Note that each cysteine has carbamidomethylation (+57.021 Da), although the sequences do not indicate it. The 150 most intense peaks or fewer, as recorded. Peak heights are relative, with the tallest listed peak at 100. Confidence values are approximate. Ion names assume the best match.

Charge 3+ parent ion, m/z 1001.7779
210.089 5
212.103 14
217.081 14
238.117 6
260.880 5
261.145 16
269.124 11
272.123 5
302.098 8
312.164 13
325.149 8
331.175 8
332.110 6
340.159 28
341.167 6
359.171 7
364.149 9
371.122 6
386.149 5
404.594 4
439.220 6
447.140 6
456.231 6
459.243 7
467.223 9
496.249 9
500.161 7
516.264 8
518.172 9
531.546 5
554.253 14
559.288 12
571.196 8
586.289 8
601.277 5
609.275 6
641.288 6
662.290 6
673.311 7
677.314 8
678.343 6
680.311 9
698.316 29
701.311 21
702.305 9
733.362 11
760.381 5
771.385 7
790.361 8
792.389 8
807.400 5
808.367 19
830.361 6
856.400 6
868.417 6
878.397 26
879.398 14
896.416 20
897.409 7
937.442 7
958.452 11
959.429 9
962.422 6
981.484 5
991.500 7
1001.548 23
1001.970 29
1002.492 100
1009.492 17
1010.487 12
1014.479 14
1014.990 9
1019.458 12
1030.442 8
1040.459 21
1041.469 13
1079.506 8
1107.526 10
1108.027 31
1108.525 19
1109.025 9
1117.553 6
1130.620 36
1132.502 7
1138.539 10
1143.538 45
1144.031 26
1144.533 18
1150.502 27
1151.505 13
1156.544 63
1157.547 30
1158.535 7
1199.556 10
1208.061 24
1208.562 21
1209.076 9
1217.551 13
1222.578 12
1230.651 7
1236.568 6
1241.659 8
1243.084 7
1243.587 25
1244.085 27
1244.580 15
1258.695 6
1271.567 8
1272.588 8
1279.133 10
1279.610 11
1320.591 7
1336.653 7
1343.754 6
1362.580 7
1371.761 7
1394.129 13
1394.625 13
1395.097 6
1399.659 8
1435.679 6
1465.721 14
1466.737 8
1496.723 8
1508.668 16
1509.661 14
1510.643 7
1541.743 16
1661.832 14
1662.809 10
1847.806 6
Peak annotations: y3 +YEK at 439.220 | y4 +F at 586.289 | y5 +D at 701.311 | y6 +E at 830.361 | y8 +AE at 1030.442 | y9 +I at 1143.538 | y10 +Q(+0.98) at 1272.588 | y16++ at 958.452 | y18++ +EL at 1079.506 | y19++ +G at 1108.027 | y21++ +EA at 1208.061 | y22++ +A at 1243.587 | y25++ +DDA at 1394.129 | b2 +SE at 217.081 | b3 +D at 332.110 | b4 +D at 447.140 | b5 +A at 518.172 | y12-NH3 at 1496.723 | y21-NH3++ at 1199.556 | b5-H2O at 500.161 | b6-H2O at 571.196 | internal DDA at 302.098 | y19++ isotope at 1108.525 | y19++ 2nd isotope at 1109.025 | y9 isotope at 1144.533 | y21++ isotope at 1208.562 | y22++ isotope at 1244.085 | y22++ 2nd isotope at 1244.580 | y25++ isotope at 1394.625
Suggested sequence: SEDDAAEAGELSGEELKQ(+0.98)IAEEDFYEK
Probability: 70%
Other possibilities: something unlisted (prob. 30%)
Measured neutral mass: 3002.312 Da

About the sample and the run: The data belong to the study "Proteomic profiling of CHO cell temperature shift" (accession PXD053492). The origin of the sample is Cricetulus griseus. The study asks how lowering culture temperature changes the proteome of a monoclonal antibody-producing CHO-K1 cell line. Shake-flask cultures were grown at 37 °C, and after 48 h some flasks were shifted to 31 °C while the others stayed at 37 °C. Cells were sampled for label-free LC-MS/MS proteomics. The sample: strain: CHO-K1 (monoclonal antibody producing); material: cells; medium: SFM-II; treatment: temperature shift to 31 °C. Proteins were subjected to digestion with trypsin. The fragmentation method was HCD, and the measurements were made on Orbitrap Eclipse.